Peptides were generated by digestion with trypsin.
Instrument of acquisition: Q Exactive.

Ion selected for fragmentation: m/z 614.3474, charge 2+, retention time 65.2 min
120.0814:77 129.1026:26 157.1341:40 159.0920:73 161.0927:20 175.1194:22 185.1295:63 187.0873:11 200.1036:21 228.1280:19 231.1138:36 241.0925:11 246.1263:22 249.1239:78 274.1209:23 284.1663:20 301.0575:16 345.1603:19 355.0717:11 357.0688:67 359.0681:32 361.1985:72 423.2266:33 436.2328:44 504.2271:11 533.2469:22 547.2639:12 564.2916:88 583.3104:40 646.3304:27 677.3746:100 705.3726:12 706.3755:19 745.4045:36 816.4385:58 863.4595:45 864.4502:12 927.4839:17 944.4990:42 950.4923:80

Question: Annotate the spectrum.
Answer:
mz,ion
157.1341,a2
159.0920,imm W
175.1194,y1
185.1295,b2
361.1985,y2
533.2469,y4
646.3304,y5
745.4045,y6
816.4385,y7
927.4839,y8-NH3
944.4990,y8

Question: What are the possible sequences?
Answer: {"ALVQAVLGDWR": 0.99}

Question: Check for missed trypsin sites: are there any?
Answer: None.